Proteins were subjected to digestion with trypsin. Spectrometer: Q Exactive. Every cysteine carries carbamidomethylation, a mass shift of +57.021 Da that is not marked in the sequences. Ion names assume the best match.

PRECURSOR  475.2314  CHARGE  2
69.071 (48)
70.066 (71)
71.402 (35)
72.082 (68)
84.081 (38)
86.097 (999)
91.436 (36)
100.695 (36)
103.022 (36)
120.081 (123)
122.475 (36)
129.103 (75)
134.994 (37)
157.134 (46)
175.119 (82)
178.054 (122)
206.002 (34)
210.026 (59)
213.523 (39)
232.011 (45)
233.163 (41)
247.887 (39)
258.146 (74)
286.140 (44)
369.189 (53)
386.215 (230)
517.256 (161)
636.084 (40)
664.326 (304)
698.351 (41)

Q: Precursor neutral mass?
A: 948.448 Da [(m/z − 1.00728) × 2].

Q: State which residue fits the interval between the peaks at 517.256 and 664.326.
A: The interval measures 147.070 and matches phenylalanine (F), residue mass 147.068.

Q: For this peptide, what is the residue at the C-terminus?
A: R = arginine.

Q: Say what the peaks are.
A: 175.119 y1 +R, 386.215 y3 +PN, 517.256 y4 +M, 664.326 y5 +F, 286.140 b3 +DGI, 369.189 y3-NH3, 258.146 a3, 70.066 imm. P, 86.097 imm. L/I, 120.081 imm. F

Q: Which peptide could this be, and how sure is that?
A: DGIFMPNR
Certainty: confident, 99%

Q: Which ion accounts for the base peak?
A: You are looking at imm. L/I at m/z 86.097, which corresponds to the immonium ion of leucine or isoleucine.

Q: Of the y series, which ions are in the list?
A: y1, y3, y4 and y5.

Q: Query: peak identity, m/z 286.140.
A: The ion at m/z 286.140 is b3, corresponding to the first 3 residues (DGI), charge 1+.

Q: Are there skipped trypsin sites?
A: No missed sites.